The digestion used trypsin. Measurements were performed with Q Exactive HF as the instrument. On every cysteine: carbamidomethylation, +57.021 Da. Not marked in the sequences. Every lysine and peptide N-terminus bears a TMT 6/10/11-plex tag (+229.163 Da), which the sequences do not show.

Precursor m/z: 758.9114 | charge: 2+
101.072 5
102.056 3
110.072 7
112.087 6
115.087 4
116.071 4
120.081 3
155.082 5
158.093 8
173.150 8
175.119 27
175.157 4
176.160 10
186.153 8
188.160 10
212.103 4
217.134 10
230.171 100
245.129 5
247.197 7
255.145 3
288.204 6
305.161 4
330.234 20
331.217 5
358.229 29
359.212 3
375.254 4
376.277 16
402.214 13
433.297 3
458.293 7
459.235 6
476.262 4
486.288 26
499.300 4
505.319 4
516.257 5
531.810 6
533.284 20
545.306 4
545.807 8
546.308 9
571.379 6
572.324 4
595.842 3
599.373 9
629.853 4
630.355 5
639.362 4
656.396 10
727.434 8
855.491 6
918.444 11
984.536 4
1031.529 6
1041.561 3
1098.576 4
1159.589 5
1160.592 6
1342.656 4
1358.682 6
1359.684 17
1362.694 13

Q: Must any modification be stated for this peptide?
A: No reportable modification.

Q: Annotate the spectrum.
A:
m/z 230.171: intact tag
m/z 358.229: b1
m/z 175.119: y1
m/z 486.288: b2
m/z 533.284: y5
m/z 330.234: a1
m/z 402.214: y3-NH3
m/z 918.444: y9
m/z 656.396: b4
m/z 217.134: internal-PF-CO
m/z 599.373: b3
m/z 727.434: b5
m/z 158.093: y1-NH3
m/z 458.293: a2
m/z 459.235: y4-NH3
m/z 1031.529: y10
m/z 855.491: b6
m/z 571.379: a3
m/z 112.087: imm. R-NH3
m/z 1160.592: y11 isotope
m/z 1159.589: y11
m/z 101.072: imm. Q
m/z 245.129: internal-PF
m/z 155.082: internal-GP
m/z 305.161: y2-NH3
m/z 639.362: b4-NH3
m/z 212.103: internal-GGP
m/z 1098.576: b9
m/z 984.536: b7
m/z 476.262: y4
m/z 120.081: imm. F
m/z 1041.561: b8
m/z 102.056: imm. E

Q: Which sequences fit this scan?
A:
1. QQIGAQEGGPFR, probability 99%